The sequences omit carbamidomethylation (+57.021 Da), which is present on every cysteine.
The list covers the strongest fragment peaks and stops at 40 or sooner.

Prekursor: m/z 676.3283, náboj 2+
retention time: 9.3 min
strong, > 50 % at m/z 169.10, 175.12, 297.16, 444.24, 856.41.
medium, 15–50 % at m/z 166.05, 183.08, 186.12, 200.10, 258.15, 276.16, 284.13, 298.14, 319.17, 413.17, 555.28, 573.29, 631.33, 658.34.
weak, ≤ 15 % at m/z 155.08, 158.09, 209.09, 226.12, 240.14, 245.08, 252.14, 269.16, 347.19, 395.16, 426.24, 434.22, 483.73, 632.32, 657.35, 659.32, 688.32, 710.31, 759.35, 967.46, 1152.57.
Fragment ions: y2+ at 276.16, y3+ at 347.19, y4+ at 444.24, y5+ at 573.29, y6+ at 688.32, y7+ at 759.35, y8+ at 856.41, y11+ at 1152.57, b2+ at 200.10, b3+ at 297.16, y2-H2O+ at 258.15, y4-H2O+ at 426.24, y5-H2O+ at 555.28, y9-NH3+ at 967.46, y9-H2O++ at 483.73, b2-NH3+ at 183.08, a3+ at 269.16, int PA at 169.10, int QP at 226.12, int DE at 245.08, int PAD at 284.13, int EPA at 298.14, int PADE at 413.17
Interpretation: AQPAQPADEPAEK (99%)
Mods: none
Molecular formula: C57H90N16O22
Calculated monoisotopic mass: 1350.6416 Da
Matched intensity: 68%
Neutral mass: 1350.642 Da
Residues whose order the peaks leave open: A1-Q2, A4-Q5, E12-K13

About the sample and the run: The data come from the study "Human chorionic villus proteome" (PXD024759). Sample source (organism): Homo sapiens. Recorded for this sample: material: chorionic villus. Proteolysis was carried out with trypsin. Acquired on Q Exactive.